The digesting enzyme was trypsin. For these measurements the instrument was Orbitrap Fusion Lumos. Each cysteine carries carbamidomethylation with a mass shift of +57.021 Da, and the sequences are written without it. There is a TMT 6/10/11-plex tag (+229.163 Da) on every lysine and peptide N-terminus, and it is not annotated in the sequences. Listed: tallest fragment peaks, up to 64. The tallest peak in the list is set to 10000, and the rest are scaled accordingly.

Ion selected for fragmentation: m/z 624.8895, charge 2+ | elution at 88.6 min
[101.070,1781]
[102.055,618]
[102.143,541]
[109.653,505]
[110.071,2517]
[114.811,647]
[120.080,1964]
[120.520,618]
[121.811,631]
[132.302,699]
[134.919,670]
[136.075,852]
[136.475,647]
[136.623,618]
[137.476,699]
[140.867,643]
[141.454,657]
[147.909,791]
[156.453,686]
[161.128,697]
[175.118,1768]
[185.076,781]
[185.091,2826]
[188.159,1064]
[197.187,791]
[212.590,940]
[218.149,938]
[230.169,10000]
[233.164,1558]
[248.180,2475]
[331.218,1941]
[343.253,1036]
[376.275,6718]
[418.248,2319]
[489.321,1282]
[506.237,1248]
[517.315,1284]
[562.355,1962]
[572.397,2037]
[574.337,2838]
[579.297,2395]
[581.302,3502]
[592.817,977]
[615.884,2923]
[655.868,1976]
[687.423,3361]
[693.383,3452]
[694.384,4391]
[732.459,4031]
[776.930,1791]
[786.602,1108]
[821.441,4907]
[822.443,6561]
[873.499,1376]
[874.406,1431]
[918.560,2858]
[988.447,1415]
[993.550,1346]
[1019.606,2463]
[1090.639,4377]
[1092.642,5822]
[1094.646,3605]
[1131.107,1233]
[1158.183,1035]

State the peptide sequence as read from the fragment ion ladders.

The precursor ion at m/z 624.8895 carries charge 2+, so its neutral mass is 1247.764 Da.

y ions in order from the C-terminus, measured from water plus a proton (19.018):
y1 376.275: +357.257 = K(+229.16)
y2 562.355: +186.080 = W
y4 732.459: +170.104 = maybe A + V, or G + L/I; order not shown
y6 918.560: +186.101 = maybe S + V; order not shown
The whole peptide (MH+) lies 330.21 above the last y ion, matching T with the terminal +229.16

b series read N-terminus first; origin at a proton (1.007):
b1 331.218: +330.211 = T with the terminal +229.16
b2 418.248: +87.030 = S
b3 517.315: +99.067 = V
b4 574.337: +57.022 = G
b5 687.423: +113.086 = L/I
b6 873.499: +186.076 = W
Beyond the last b ion, up to the whole peptide (MH+, less water): 357.26 = K(+229.16)

With a calculated mass of 1247.764 Da, TSVGLWK is the matched peptide. Note that the steps do not separate L from I.

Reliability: near certain
Fragment assignments: 230.17: intact tag; 331.22: b1; 376.28: y1; 418.25: b2; 489.32: a3; 517.32: b3; 562.36: y2; 574.34: b4; 615.88: prec-H2O^2; 687.42: b5; 732.46: y4; 873.50: b6; 918.56: y6